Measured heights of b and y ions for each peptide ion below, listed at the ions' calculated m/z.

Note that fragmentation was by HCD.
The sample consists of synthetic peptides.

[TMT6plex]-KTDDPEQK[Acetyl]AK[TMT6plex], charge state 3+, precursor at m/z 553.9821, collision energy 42
309.213 5 y_3(2+)
376.276 67 y_1
447.313 100 y_2
459.313 8 b_2
574.340 25 b_3
617.418 35 y_3
689.367 87 b_4
745.477 8 y_4
874.520 4 y_5
915.462 7 b_6

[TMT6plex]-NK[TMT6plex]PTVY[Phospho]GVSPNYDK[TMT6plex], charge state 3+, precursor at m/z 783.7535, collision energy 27
344.213 9 b_1
351.239 46 b_2(2+)
376.276 62 y_1
433.234 45 y_5(2+)
450.289 13 b_4(2+)
476.750 25 y_6(2+)
491.303 11 y_2
499.824 22 b_5(2+)
621.338 30 b_6(2+)
649.849 17 b_7(2+)
654.366 12 y_3
699.383 100 b_8(2+)
701.471 13 b_2
742.899 93 b_9(2+)
768.409 10 y_4
824.895 8 y_12(2+)
848.447 12 b_11(2+)
865.462 84 y_5
929.979 14 b_12(2+)
952.494 46 y_6
987.492 39 b_13(2+)
1003.524 9 y_13(2+)
1051.562 11 y_7
1108.584 10 y_8

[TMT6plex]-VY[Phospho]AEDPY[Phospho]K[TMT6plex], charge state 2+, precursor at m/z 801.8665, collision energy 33
329.239 14 b_1
376.276 13 y_1
572.268 7 b_2
619.305 2 y_2
643.305 5 b_3
716.358 100 y_3
772.348 10 b_4
831.385 7 y_4
887.375 83 b_5
960.428 1 y_5
1031.465 3 y_6
1227.457 1 b_7
1274.495 3 y_7

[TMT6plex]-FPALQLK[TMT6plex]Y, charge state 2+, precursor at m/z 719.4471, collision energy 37
182.081 5 y_1
377.239 61 b_1
474.291 2 b_2
531.331 3 y_7(2+)
539.339 23 y_2
545.328 11 b_3
628.910 13 b_7(2+)
652.423 22 y_3
658.413 12 b_4
780.482 20 y_4
786.471 16 b_5
893.566 14 y_5
899.555 9 b_6
964.603 11 y_6
1061.656 100 y_7

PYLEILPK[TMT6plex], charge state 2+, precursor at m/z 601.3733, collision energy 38
261.123 40 b_2
374.207 15 b_3
376.276 24 y_1
473.328 100 y_2
503.250 23 b_4
586.413 23 y_3
616.334 5 b_5
699.497 10 y_4
828.539 9 y_5
941.623 6 y_6

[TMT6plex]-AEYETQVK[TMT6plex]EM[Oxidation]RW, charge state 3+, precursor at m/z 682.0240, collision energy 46
205.097 3 y_1
301.207 43 b_1
361.198 14 y_2
430.250 100 b_2
547.305 2 y_6(2+)
593.313 60 b_3
704.398 15 b_8(2+)
722.356 67 b_4
768.919 11 b_9(2+)
823.404 30 b_5
951.462 35 b_6
1050.531 19 b_7

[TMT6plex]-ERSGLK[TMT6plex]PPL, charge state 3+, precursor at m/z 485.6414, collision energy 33
132.102 1 y_1
229.155 35 y_2
258.161 10 b_2(2+)
301.677 4 b_3(2+)
326.207 100 y_3
330.187 3 b_4(2+)
359.213 2 b_1
386.729 3 b_5(2+)
515.314 2 b_2
548.856 4 y_8(2+)
565.358 41 b_6(2+)
613.885 4 b_7(2+)
683.465 4 y_4
772.451 3 b_5
853.571 1 y_6

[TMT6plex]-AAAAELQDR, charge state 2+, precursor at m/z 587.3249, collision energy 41
175.119 100 y_1
290.146 8 y_2
301.207 31 b_1
372.244 27 b_2
418.204 6 y_3
443.282 42 b_3
514.319 48 b_4
531.289 31 y_4
643.361 97 b_5
660.331 4 y_5
731.368 9 y_6
756.445 20 b_6
802.405 12 y_7
873.442 21 y_8
884.504 4 b_7
999.531 14 b_8

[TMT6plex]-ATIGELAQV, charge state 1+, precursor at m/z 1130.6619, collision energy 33
246.145 2 y_2
301.207 21 b_1
402.255 42 b_2
515.339 40 b_3
572.361 22 b_4
701.403 100 b_5
814.487 70 b_6
885.524 53 b_7
1013.583 28 b_8

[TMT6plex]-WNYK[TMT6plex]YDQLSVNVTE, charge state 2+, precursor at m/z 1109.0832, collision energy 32
249.108 11 y_2
348.177 1 y_3
416.250 8 b_1
462.219 3 y_4
530.292 4 b_2
693.356 3 b_3
728.885 27 b_7(2+)
785.427 35 b_8(2+)
828.943 49 b_9(2+)
878.477 34 b_10(2+)
889.463 2 y_8
935.499 100 b_11(2+)
985.033 36 b_12(2+)
1035.557 8 b_13(2+)
1050.614 3 b_4
1213.677 2 b_5
1328.704 7 b_6
1456.763 2 b_7
1569.847 2 b_8

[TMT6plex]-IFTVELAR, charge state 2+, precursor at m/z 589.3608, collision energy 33
175.119 100 y_1
246.156 5 y_2
343.254 61 b_1
359.240 59 y_3
488.283 5 y_4
490.323 18 b_2
587.351 8 y_5
591.370 24 b_3
688.399 20 y_6
690.439 27 b_4
819.481 82 b_5
835.467 69 y_7
932.565 31 b_6
1003.603 21 b_7